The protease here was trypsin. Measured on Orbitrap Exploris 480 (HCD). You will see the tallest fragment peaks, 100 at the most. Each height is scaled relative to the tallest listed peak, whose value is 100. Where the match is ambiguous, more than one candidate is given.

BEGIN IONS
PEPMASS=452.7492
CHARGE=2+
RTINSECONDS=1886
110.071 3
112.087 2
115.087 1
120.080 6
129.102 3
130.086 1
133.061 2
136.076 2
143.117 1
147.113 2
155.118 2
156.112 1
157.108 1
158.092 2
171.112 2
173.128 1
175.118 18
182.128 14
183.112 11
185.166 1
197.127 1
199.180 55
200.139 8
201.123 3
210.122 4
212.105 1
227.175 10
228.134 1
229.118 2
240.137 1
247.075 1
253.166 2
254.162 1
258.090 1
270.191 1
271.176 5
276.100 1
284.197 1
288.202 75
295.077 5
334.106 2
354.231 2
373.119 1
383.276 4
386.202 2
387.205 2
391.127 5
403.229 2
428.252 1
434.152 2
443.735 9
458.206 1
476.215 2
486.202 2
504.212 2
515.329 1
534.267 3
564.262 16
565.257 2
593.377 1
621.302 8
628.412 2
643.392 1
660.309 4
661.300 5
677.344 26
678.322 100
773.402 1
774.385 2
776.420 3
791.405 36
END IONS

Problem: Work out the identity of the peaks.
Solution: imm R-17 (112.087), internal LG-28 (143.117), y1-18 (157.108), y1-17 (158.092), internal LG (171.112), y1 (175.118), a2 (199.180), internal DI-28 (201.123), b2 (227.175), internal DI (229.118), internal MD (247.075), internal GSM-18 (258.090), y2-18 (270.191), y2-17 (271.176), internal GSM (276.100), b3 (284.197), y2 (288.202), internal SMD (334.106), y3-17 (386.202), y7-18^2 (387.205), internal GSMD (391.127), y3 (403.229), y4 (534.267), y5 (621.302), y6-18 (660.309), y6-17 (661.300), y6 (678.322), y7-18 (773.402), y7-17 (774.385), y7 (791.405)

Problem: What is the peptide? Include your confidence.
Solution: ILGSMDIR (secure, 99%)

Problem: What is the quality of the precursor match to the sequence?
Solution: -1.0 ppm, based on a calculated m/z of 452.7497.

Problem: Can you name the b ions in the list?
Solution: b2 and b3.

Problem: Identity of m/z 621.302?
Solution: The peak at m/z 621.302 belongs to y5, i.e. the last 5 residues (SMDIR), charge 1+.

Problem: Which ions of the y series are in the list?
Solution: y1, y2, y3, y4, y5, y6 and y7.